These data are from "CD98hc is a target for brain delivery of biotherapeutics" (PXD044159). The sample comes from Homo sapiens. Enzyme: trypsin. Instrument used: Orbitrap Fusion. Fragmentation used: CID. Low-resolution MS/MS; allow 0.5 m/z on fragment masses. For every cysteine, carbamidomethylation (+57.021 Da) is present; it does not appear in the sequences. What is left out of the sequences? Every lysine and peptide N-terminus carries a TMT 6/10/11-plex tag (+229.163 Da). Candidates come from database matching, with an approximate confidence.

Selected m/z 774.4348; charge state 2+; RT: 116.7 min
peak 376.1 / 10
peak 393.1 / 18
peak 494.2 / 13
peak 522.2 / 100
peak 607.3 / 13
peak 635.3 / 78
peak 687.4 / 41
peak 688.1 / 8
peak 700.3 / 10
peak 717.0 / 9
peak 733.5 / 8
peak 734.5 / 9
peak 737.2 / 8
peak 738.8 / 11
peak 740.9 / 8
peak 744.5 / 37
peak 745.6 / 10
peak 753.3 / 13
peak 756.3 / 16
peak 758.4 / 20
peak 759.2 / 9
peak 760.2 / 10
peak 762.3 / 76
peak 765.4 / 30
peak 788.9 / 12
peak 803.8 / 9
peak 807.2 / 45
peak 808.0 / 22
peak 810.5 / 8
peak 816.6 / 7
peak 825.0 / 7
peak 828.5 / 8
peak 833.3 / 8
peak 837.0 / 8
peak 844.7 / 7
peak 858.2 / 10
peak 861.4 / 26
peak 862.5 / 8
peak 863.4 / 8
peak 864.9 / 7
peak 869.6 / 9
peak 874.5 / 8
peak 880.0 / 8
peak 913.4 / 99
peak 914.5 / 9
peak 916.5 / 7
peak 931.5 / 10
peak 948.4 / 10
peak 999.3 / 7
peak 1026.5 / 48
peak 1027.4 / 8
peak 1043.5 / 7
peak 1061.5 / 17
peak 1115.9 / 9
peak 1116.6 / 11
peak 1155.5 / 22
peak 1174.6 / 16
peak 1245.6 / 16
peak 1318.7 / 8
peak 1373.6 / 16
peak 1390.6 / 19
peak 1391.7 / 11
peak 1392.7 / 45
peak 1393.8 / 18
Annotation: y6 = 687.4; y7 = 816.6; y8 = 913.4; y9 = 1026.5; y10 = 1155.5; b1 = 393.1; b2 = 522.2; b3 = 635.3; b5 = 861.4; b6 = 948.4; b7 = 1061.5; b8 = 1174.6; b9 = 1245.6; b10 = 1373.6; b7-H2O = 1043.5; a2 = 494.2; a3 = 607.3; parent-H2O^2 = 765.4; b5 13C = 862.5; y8 13C = 914.5; y9 13C = 1027.4
Putative IDs:
1. YEIPESLLAQR (99%)
Calculated mass: 1546.8558 Da
Precursor mass error: -0.5 ppm
Bond coverage: 10 of 10
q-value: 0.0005
Protein: Synaptotagmin-like protein 4 (SYTL4, Q96C24)
Measured neutral mass: 1546.855 Da
Order not shown by the fragments: none